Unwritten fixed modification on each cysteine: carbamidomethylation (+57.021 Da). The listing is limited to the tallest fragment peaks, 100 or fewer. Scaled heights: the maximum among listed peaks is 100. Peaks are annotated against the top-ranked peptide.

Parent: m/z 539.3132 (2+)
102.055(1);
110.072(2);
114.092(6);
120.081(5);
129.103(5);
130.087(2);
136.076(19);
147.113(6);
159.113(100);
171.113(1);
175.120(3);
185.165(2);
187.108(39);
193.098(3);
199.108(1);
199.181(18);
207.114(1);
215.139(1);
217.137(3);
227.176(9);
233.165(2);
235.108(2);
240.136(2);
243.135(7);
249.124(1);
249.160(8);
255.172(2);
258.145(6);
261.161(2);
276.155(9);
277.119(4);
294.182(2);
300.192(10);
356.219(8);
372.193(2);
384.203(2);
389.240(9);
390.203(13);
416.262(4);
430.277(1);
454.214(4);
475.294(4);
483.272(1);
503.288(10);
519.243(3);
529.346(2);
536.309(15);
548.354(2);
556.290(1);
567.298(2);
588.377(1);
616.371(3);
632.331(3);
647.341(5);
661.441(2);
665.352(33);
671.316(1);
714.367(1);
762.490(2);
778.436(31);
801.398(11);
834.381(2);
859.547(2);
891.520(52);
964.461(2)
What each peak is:
102.055 imm(E)
120.081 imm(F)
129.103 y1-H2O
130.087 y1-NH3
147.113 y1
159.113 a2
187.108 b2
199.181 internal LL-CO
215.139 internal LE-CO
227.176 internal LL
233.165 internal FL-CO
243.135 internal LE
249.124 internal EF-CO
258.145 y2-H2O
261.161 internal FL
276.155 y2
277.119 internal EF
300.192 b3
356.219 internal LLE
372.193 internal LEF-H2O
389.240 y3
390.203 internal LEF
503.288 internal LLEF
519.243 internal EFLE
536.309 y4
647.341 y5-H2O
665.352 y5
778.436 y6
891.520 y7
Candidates, best first:
1) SVLLEFLEK - 0.45
2) SVLELFLEK - 0.30
Observed mass: 1076.612 Da

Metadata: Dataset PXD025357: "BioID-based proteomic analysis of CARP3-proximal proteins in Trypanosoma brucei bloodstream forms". Species of origin: Trypanosoma brucei. The sample: material: cells; time: bloodstream form. Digestion of the proteins employed trypsin. The instrument used was Q Exactive. Fragment m/z values are singly charged equivalents where a charge could be assigned, and as recorded otherwise.